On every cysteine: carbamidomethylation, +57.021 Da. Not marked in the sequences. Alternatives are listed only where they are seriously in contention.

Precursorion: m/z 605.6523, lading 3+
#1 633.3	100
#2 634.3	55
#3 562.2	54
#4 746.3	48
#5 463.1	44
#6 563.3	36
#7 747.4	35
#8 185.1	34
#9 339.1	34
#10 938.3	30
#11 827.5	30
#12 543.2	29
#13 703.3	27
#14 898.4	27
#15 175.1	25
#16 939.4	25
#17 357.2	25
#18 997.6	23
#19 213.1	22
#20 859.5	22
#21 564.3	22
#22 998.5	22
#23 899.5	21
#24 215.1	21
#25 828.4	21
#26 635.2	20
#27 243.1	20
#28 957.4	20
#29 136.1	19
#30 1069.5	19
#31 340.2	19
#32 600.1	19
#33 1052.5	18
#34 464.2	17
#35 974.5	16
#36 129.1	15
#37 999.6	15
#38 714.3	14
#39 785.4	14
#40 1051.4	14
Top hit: ELNLENKDILAVCQR, 99%
Modifications: only the fixed ones | Molecular formula: C76H131N23O26S | Calculated mass: 1813.9356 Da | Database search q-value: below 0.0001 | Protein: Translation initiation factor IF-2 (infB, Q10XM3) | Position in protein: 14-28 | Taxon: Trichodesmium erythraeum | Neutral mass: 1813.935 Da
Assignments: 175.1 y1, 463.1 y3, 562.2 y4, 633.3 y5, 746.3 y6, 859.5 y7, 974.5 y8, 243.1 b2, 357.2 b3, 1069.5 b9, 957.4 y8-NH3, 339.1 b3-H2O, 1052.5 b9-NH3, 215.1 a2, 543.2 y9-NH3^2+ or y9-H2O^2+, 464.2 y3 iso1, 634.3 y5 iso1

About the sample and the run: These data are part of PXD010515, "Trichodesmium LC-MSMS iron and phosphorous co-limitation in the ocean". This sample is of Trichodesmium erythraeum IMS101 origin. Conditions of this sample: strain: IMS101. Proteins were cut into peptides with trypsin. Which instrument? Orbitrap Fusion. Fragment m/z values are accurate only to about 0.5.